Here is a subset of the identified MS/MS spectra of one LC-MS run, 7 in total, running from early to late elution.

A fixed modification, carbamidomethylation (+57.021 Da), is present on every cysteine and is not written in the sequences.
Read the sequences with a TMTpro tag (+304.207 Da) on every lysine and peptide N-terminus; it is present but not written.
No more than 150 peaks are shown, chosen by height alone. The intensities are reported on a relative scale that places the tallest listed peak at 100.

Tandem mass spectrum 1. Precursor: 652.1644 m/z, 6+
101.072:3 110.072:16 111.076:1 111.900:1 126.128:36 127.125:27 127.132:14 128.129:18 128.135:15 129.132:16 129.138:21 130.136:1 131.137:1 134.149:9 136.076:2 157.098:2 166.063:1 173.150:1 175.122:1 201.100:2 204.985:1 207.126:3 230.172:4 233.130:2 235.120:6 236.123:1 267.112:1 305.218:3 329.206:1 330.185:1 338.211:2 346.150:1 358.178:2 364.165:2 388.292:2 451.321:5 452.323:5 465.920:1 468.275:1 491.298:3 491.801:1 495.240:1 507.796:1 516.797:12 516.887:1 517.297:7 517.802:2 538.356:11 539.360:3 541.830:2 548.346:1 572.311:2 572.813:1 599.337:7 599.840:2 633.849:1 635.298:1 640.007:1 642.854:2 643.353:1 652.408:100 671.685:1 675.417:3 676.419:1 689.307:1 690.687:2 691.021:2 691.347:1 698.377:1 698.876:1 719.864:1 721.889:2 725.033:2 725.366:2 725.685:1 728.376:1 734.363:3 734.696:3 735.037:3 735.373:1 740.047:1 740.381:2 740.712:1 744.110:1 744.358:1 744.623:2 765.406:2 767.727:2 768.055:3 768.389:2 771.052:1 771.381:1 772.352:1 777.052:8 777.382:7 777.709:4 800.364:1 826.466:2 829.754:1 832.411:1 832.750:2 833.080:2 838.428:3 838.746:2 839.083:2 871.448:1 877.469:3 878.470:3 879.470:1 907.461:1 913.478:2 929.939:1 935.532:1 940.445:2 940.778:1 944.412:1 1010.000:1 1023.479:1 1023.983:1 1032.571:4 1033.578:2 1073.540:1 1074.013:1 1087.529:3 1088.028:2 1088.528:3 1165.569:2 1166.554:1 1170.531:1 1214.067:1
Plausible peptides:
  EKDTDSTGSPDRDGMQPSPHEPPYHSK (confidence 0.99)
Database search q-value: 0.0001 | Precursor neutral mass: 3906.943 Da
What each peak is:
mz,ion
126.128,reporter ion
127.125,reporter ion
129.138,reporter ion
128.129,reporter ion
110.072,imm H
129.132,reporter ion
128.135,reporter ion
127.132,reporter ion
516.797,y6(2+)
538.356,y2
134.149,reporter ion
777.052,b16(3+)
777.382,b16(3+) iso1
599.337,b5(2+)
517.297,y6(2+) iso1
235.120,internal PH
451.321,y1
777.709,b16(3+) iso2
491.298,b3(2+)
734.696,b15(3+) iso1
101.072,imm Q
207.126,internal PH-CO
675.417,y3
734.363,b15(3+)
305.218,cleaved tag
539.360,y2 iso1
517.802,y6(2+) iso2
691.021,b14(3+) iso1
136.076,imm Y
541.830,b4(2+)
690.687,b14(3+)
364.165,internal PHE
338.211,y3(2+)
599.840,b5(2+) iso1
572.311,y7-H2O(2+)
358.178,internal PPY
765.406,b9(2+)
721.889,b8(2+)
642.854,b6(2+)
643.353,b6(2+) iso1
468.275,y5(2+)
935.532,y5
495.240,internal PPYH
671.685,b13(3+)
130.136,reporter ion
491.801,b3(2+) iso1
267.112,internal HE
329.206,y3-H2O(2+)
698.876,y9(2+) iso1
633.849,b6-H2O(2+)
507.796,y6-H2O(2+)
871.448,b11(2+)
111.076,imm H iso1
698.377,y9(2+)
572.813,y7-H2O(2+) iso1
236.123,internal PH iso1
465.920,y9(3+)
676.419,y3 iso1
131.137,reporter ion

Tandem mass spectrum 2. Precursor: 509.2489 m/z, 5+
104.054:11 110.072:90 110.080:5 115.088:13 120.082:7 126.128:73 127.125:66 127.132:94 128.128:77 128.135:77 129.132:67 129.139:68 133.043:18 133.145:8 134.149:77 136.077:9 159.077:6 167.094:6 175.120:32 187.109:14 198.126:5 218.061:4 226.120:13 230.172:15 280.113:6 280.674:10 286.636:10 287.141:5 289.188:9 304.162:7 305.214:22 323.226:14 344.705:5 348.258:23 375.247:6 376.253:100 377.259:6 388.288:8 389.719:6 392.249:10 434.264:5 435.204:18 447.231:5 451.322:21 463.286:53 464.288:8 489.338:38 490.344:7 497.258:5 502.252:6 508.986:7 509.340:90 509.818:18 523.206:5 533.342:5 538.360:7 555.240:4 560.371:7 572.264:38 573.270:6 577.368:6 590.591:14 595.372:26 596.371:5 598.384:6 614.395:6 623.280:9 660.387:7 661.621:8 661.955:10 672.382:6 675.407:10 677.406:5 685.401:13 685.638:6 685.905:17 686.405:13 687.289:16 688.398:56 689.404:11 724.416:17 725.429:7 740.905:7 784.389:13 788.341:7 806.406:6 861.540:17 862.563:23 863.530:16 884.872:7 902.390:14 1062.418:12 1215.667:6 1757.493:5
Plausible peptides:
  ALADVMRPQGHCNTDHMER (confidence 0.99)
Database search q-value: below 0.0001 | Precursor neutral mass: 2541.208 Da
What each peak is:
mz,ion
376.253,b1
127.132,reporter ion
110.072,imm H
134.149,reporter ion
128.128,reporter ion
128.135,reporter ion
126.128,reporter ion
129.139,reporter ion
129.132,reporter ion
127.125,reporter ion
572.264,y4
489.338,b2
175.120,y1
348.258,a1
305.214,cleaved tag
435.204,y3
133.043,imm C(cam)
687.289,y5
902.390,y7
226.120,internal PQ
1062.418,y8
104.054,imm M
675.407,b4
286.636,y4(2+)
661.955,y16(3+) iso1
623.280,y15(3+)
133.145,reporter ion
661.621,y16(3+)
304.162,y2
788.341,y6
560.371,b3
490.344,b2 iso1
884.872,y14(2+)
740.905,b11(2+)
377.259,b1 iso1
573.270,y4 iso1
672.382,b10(2+)
198.126,internal PQ-CO
523.206,y8-NH3(2+)
287.141,y4(2+) iso1
555.240,y4-NH3

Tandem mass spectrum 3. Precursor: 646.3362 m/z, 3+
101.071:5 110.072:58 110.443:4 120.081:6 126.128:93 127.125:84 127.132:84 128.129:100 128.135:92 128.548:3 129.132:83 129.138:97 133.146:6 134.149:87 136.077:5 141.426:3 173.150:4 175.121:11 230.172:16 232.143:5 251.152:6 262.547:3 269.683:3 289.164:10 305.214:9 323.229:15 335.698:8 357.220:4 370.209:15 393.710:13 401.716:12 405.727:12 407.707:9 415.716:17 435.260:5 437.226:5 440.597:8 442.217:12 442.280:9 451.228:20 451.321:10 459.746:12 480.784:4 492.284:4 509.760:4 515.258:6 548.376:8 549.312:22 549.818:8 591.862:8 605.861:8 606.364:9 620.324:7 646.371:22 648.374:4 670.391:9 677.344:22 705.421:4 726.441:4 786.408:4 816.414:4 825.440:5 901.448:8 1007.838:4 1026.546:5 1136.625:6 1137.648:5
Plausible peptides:
  EGEGHSYFSSTK (confidence 0.99)
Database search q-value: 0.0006 | Precursor neutral mass: 1935.987 Da
What each peak is:
mz,ion
128.129,reporter ion
129.138,reporter ion
126.128,reporter ion
128.135,reporter ion
134.149,reporter ion
127.125,reporter ion
127.132,reporter ion
129.132,reporter ion
110.072,imm H
677.344,b4
451.228,b6(2+)
442.217,b6-H2O(2+)
451.321,y1
407.707,b5(2+)
305.214,cleaved tag
901.448,b6
620.324,b3
133.146,reporter ion
120.081,imm F
136.077,imm Y
726.441,y4

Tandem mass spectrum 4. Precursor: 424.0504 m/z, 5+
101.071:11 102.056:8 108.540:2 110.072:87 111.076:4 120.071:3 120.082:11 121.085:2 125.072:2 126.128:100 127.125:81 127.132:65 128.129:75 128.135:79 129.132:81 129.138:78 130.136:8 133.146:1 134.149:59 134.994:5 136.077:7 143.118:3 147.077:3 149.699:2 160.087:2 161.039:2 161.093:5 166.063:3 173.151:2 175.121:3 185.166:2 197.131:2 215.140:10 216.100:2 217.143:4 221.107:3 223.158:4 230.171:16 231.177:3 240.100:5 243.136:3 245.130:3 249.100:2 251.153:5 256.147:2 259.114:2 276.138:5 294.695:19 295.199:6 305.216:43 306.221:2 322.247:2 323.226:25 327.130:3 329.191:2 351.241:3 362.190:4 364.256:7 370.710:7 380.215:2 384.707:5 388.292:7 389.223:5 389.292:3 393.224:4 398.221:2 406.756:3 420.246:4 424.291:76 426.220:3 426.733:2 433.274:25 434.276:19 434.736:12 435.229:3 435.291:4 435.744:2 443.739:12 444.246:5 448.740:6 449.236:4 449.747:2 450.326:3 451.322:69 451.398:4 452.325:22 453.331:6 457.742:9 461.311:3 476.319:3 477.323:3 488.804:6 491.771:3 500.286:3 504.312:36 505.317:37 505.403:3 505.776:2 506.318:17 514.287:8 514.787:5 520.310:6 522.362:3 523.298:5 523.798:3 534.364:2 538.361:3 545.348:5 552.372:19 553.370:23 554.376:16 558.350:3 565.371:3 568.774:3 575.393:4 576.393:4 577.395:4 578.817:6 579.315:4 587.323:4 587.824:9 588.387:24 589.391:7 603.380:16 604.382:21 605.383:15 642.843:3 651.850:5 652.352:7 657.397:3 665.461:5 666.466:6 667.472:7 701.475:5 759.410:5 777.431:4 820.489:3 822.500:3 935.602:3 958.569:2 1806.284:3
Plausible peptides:
  IEQSQHLFQIHK (confidence 0.90)
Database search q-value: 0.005 | Precursor neutral mass: 2115.216 Da
What each peak is:
mz,ion
126.128,reporter ion
110.072,imm H
129.132,reporter ion
127.125,reporter ion
128.135,reporter ion
129.138,reporter ion
128.129,reporter ion
451.322,y1
127.132,reporter ion
134.149,reporter ion
588.387,y2
452.325,y1 iso1
294.695,y2(2+)
101.071,imm Q
120.082,imm F
514.287,b6(2+)
102.056,imm E
130.136,reporter ion
589.391,y2 iso1
453.331,y1 iso2
295.199,y2(2+) iso1
488.804,y5(2+)
389.223,internal LFQ
514.787,b6(2+) iso1
701.475,y3
545.348,y6(2+)
111.076,imm H iso1
351.241,y3(2+)
406.756,y4-NH3(2+)
657.397,b3-H2O
398.221,internal HLF
505.776,b6-NH3(2+)
121.085,imm F iso1
133.146,reporter ion

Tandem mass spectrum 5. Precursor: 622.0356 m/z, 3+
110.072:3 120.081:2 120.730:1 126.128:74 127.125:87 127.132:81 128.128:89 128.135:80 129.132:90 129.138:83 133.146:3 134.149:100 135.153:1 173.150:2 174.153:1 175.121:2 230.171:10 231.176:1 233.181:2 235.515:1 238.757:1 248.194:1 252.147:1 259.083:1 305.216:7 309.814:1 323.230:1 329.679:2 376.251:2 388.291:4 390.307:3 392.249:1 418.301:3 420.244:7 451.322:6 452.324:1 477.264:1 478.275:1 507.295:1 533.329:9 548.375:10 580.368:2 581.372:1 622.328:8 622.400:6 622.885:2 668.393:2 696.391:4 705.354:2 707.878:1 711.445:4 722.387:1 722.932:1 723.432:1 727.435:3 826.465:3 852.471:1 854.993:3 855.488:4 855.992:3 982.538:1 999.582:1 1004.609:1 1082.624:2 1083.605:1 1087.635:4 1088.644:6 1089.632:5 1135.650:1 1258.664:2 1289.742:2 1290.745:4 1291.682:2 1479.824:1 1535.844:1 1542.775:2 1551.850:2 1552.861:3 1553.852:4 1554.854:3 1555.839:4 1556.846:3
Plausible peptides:
  DGPMKFEK (confidence 0.99)
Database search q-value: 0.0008 | Precursor neutral mass: 1863.085 Da
What each peak is:
mz,ion
134.149,reporter ion
129.132,reporter ion
128.128,reporter ion
127.125,reporter ion
129.138,reporter ion
127.132,reporter ion
128.135,reporter ion
126.128,reporter ion
305.216,cleaved tag
420.244,b1
451.322,y1
133.146,reporter ion
727.435,y3
580.368,y2
120.081,imm F
705.354,b4
581.372,y2 iso1
135.153,reporter ion
722.932,y7(2+)
392.249,a1
723.432,y7(2+) iso1
477.264,b2
452.324,y1 iso1

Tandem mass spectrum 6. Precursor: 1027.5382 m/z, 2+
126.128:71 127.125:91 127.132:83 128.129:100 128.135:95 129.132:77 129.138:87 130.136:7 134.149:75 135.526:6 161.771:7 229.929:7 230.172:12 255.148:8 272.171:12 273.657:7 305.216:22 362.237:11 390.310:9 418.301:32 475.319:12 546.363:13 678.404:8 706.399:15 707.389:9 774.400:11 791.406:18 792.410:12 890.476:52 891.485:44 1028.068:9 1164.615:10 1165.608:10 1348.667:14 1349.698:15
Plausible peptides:
  LQCPFVDVPTGTYPR (confidence 0.90)
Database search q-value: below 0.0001 | Precursor neutral mass: 2053.062 Da
What each peak is:
mz,ion
128.129,reporter ion
128.135,reporter ion
127.125,reporter ion
129.138,reporter ion
127.132,reporter ion
129.132,reporter ion
134.149,reporter ion
126.128,reporter ion
890.476,y8
891.485,y8 iso1
418.301,b1
305.216,cleaved tag
791.406,y7
706.399,b3
1348.667,y12
546.363,b2
792.410,y7 iso1
272.171,y2
1165.608,b7 iso1
1164.615,b7
390.310,a1
255.148,y2-NH3
678.404,a3
130.136,reporter ion

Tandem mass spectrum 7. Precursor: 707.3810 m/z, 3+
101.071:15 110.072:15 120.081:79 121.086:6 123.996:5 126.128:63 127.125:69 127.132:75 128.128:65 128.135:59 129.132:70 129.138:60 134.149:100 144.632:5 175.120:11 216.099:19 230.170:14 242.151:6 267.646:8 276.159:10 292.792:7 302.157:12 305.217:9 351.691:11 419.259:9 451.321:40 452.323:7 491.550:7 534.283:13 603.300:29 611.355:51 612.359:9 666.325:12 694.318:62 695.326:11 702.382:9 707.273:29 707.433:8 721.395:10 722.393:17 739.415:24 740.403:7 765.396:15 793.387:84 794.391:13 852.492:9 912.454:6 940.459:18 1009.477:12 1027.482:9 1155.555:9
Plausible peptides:
  NDCVFSQLLQCK (confidence 0.99)
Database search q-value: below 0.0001 | Precursor neutral mass: 2119.121 Da
What each peak is:
mz,ion
134.149,reporter ion
793.387,b4
120.081,imm F
127.132,reporter ion
129.132,reporter ion
127.125,reporter ion
128.128,reporter ion
126.128,reporter ion
694.318,b3
129.138,reporter ion
128.135,reporter ion
611.355,y2
451.321,y1
739.415,y3
216.099,internal SQ
940.459,b5
722.393,y3-NH3
765.396,a4
101.071,imm Q
794.391,b4 iso1
534.283,b2
1009.477,b6-H2O
666.325,a3
695.326,b3 iso1
1027.482,b6
419.259,b1
852.492,y4
305.217,cleaved tag
612.359,y2 iso1
1155.555,b7
452.323,y1 iso1
242.151,internal QL
121.086,imm F iso1

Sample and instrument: The sample originates from Mus musculus. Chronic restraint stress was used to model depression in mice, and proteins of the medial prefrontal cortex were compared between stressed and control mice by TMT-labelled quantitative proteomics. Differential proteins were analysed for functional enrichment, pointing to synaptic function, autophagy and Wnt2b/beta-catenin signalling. Medial prefrontal cortex lysed in SDS buffer with protease inhibitors, reduced with DTT, alkylated with iodoacetamide, acetone precipitated, digested, TMT labelled; LC-MS/MS on Orbitrap Fusion Lumos. Conditions of this sample: material: medial prefrontal cortex. Digest: trypsin. Instrument of acquisition: Orbitrap Fusion Lumos.